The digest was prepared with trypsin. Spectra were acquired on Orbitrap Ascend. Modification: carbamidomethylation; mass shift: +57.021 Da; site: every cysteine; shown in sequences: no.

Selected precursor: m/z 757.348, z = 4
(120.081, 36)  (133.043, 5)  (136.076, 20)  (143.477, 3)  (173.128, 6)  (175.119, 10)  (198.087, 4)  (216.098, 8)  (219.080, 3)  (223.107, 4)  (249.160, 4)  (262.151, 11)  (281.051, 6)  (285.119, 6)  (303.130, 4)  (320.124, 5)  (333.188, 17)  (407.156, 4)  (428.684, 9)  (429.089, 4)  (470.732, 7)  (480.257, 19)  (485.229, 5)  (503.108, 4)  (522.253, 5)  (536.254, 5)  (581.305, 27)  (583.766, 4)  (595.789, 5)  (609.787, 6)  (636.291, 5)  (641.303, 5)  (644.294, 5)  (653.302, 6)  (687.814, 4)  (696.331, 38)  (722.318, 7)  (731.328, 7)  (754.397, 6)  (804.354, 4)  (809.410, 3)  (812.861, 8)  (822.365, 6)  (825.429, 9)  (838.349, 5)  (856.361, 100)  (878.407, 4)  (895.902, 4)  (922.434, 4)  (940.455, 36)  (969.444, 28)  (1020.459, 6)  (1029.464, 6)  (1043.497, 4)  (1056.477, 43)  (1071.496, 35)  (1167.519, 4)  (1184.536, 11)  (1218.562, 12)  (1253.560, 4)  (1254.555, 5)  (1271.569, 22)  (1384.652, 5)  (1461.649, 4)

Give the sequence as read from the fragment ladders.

The neutral mass of the precursor (m/z 757.348, 4+) is 3025.363 Da.

With water plus a proton (19.018) as the starting point, the y ladder from the C-terminus reads:
y1 175.119: +156.101 = R
y2 262.151: +87.032 = S
y3 333.188: +71.037 = A
y4 480.257: +147.069 = F
y5 581.305: +101.048 = T
y6 696.331: +115.026 = D
y7 856.361: +160.030 = C(+57.02)
y8 969.444: +113.083 = L/I
y9 1056.477: +87.033 = S
y10 1184.536: +128.059 = Q
y11 1271.569: +87.033 = S
y12 1384.652: +113.083 = L/I
The gap from the last y ion to the whole peptide (MH+) is 1641.72, which corresponds to a gap of unknown composition

b ions, from the N-terminus, starting at a proton (1.007):
b2 219.080: +218.073 = maybe A + M(+15.99), or M + S; order not shown
b3 320.124: +101.044 = T
b(n) 641.303: +321.179 = a gap of unknown composition
b(n) 754.397: +113.094 = L/I
b(n) 825.429: +71.032 = A
b(n) 940.455: +115.026 = D
b(n) 1071.496: +131.041 = M
b(n) 1218.562: +147.066 = F

From b 1218.562, y 1384.652 and the neutral mass: 424.16 = a gap of unknown composition

What the steps support is <218.073>T<321.179>LADMF<424.16>LSQSLCDTFASR; they leave the rest open. Leu and Ile weigh the same, so both are written L.

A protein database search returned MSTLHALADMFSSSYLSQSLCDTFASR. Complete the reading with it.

Gap 218.073 -> MS (218.073)
Gap 321.179 -> LHA (321.180)
Gap 424.16 -> SSSY (424.159)
Total: 3025.362 Da calculated, 3025.363 Da from the precursor.

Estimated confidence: 0.99
Fragment ions:
* 120.081 = imm F
* 133.043 = imm C(cam)
* 136.076 = imm Y
* 175.119 = y1
* 198.087 = internal SQ-H2O
* 216.098 = internal SQ
* 219.080 = b2
* 262.151 = y2
* 285.119 = internal SQS-H2O
* 303.130 = internal SQS
* 320.124 = b3
* 333.188 = y3
* 428.684 = y7^2
* 470.732 = b9^2
* 480.257 = y4
* 485.229 = y8^2
* 536.254 = b10^2
* 581.305 = y5
* 583.766 = y10-H2O^2
* 609.787 = b11^2
* 636.291 = y11^2
* 641.303 = b6
* 644.294 = b12-H2O^2
* 653.302 = b12^2
* 687.814 = b13-H2O^2
* 696.331 = y6
* 731.328 = b14-H2O^2
* 754.397 = b7
* 812.861 = b15-H2O^2
* 825.429 = b8
* 838.349 = y7-H2O
* 856.361 = y7
* 878.407 = b16^2
* 895.902 = y16-H2O^2
* 940.455 = b9
* 969.444 = y8
* 1020.459 = b19-H2O^2
* 1029.464 = b19^2
* 1043.497 = a10
* 1056.477 = y9
* 1071.496 = b10
* 1167.519 = y10-NH3
* 1184.536 = y10
* 1218.562 = b11
* 1253.560 = y11-H2O
* 1254.555 = y11-H2O 13C
* 1271.569 = y11
* 1384.652 = y12
* 1461.649 = b14-H2O